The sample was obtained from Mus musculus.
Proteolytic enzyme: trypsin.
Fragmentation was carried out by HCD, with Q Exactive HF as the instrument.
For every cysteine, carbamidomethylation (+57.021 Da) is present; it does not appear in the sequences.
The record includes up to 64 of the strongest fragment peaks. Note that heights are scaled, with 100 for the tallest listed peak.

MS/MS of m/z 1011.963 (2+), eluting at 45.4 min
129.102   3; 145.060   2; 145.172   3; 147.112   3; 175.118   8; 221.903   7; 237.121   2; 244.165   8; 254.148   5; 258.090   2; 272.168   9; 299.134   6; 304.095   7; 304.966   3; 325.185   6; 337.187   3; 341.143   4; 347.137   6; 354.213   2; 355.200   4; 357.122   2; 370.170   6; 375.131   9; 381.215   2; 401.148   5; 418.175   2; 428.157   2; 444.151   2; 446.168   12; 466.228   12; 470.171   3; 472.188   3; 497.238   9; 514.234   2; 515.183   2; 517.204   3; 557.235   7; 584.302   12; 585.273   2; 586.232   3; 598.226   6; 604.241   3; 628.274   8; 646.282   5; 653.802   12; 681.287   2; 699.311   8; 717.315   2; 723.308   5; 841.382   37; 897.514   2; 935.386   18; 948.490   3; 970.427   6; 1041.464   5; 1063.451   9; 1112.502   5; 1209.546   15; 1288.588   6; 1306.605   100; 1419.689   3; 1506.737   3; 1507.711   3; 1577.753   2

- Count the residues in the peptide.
  The peptide is 20 residues long.

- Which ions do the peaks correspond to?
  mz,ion
129.102,y1-H2O
147.112,y1
244.165,y2
258.090,int(PC)
304.095,int(N[Deamidated]GM)
337.187,int(PPAA)
341.143,int(PDQ)
347.137,int(GMAS)
354.213,y3-H2O
355.200,y3-NH3
375.131,int(AN[Deamidated]GM)
418.175,a5
428.157,b5-H2O
446.168,b5
466.228,int(PPAAE)
470.171,int(PCPD)
517.204,b6
584.302,y5
586.232,b7-H2O
598.226,int(PCPDQ)
604.241,b7
653.802,y12++
699.311,b8-H2O
717.315,b8
841.382,y7
970.427,y8
1041.464,y9
1112.502,y10
1209.546,y11
1288.588,y12-H2O
1306.605,y12
1419.689,y13
1506.737,y14
1577.753,y15

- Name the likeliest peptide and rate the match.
    AAN[Deamidated]GMASLPPAAEPCPDQPK [0.90]